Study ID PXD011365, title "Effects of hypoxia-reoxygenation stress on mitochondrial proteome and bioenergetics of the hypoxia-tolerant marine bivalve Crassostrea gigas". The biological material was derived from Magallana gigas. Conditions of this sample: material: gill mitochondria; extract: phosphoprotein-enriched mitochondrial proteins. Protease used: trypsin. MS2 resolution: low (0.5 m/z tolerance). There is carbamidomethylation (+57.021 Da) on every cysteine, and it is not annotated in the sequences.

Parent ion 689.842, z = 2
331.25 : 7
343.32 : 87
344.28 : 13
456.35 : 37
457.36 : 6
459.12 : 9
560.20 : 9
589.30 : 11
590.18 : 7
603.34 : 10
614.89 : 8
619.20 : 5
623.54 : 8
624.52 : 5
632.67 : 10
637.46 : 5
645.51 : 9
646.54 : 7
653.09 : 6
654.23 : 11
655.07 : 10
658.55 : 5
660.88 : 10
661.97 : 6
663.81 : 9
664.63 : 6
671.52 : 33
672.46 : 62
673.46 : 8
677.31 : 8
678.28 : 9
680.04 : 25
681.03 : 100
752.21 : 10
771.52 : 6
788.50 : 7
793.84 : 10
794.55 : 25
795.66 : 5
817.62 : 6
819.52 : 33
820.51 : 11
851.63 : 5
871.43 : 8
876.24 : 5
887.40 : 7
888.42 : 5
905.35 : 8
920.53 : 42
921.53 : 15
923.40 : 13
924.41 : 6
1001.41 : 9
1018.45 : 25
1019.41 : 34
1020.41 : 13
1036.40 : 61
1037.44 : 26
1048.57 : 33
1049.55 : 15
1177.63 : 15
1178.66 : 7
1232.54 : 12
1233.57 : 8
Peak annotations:
343.32  y3
456.35  y4
603.34  y5
819.52  y7
920.53  y8
1048.57  y9
1177.63  y10
589.30  y10^2
331.25  b3
459.12  b4
560.20  b5
923.40  b8
1036.40  b9
1232.54  b11
905.35  b8-H2O
1018.45  b9-H2O
1019.41  b9-NH3
681.03  p-H2O^2
457.36  y4 13C
820.51  y7 13C
921.53  y8 13C
924.41  b8 13C
1020.41  b9-NH3 13C
1037.44  b9 13C
1049.55  y9 13C
1178.66  y10 13C
1233.57  b11 13C
Sequences that fit:
- NSEQTESFLPVK (90%)
Formula: C60H95N15O22; Monoisotopic mass: 1377.6776 Da; Share of listed intensity explained: 63%; Bond coverage: 8 of 11; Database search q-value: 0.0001; Neutral mass: 1377.669 Da; Residues whose order the peaks leave open: N1-S2, E6-S7, P10-V11